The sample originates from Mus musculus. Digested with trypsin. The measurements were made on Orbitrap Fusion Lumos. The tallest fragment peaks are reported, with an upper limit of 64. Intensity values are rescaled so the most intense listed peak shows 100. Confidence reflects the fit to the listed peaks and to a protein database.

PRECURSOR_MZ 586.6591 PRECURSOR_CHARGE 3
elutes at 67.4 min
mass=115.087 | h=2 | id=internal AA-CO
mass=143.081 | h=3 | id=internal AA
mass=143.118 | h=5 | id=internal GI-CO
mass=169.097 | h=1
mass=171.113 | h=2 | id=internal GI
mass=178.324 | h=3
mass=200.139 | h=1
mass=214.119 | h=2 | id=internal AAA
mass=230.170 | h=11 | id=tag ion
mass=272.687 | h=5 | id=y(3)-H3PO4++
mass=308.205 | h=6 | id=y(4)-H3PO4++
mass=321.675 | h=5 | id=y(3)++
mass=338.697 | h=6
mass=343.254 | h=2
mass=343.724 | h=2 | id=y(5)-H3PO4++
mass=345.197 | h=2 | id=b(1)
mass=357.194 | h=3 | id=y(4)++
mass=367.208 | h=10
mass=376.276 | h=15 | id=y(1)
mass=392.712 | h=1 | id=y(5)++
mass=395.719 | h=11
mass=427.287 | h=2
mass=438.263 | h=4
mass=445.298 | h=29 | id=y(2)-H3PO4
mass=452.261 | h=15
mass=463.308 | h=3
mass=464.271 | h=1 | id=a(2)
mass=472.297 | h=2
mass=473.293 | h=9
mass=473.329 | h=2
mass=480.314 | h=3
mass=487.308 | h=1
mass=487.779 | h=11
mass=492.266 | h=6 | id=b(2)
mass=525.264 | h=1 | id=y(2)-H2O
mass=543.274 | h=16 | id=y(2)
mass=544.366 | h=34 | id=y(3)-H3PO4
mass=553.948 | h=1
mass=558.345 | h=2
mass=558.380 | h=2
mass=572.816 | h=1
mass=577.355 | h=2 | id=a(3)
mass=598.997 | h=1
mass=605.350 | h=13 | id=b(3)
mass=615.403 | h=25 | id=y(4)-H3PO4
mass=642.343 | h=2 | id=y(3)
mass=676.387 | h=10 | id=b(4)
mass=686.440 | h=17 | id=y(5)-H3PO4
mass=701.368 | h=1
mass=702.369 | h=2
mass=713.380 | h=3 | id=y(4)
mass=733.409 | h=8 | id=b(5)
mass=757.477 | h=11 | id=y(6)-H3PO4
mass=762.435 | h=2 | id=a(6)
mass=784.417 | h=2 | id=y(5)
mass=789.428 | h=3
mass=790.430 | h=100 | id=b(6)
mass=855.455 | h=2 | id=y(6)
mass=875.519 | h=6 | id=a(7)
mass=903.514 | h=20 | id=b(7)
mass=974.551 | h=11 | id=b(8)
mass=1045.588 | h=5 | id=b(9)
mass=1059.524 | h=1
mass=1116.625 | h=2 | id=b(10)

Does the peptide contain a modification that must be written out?
Yes, it has a TMT 6/10/11-plex tag on the N-terminus, phosphorylation on S12 and a TMT 6/10/11-plex tag on K13.

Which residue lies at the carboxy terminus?
Lysine, K.

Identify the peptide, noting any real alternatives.
[TMT6plex]-DFLAGGIAAAVS[Phospho]K[TMT6plex] (near certain)

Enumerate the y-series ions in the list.
y1, y2, y3, y4, y5 and y6.

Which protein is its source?
ADP/ATP translocase 1 (Slc25a4, P48962), residues 11 to 23.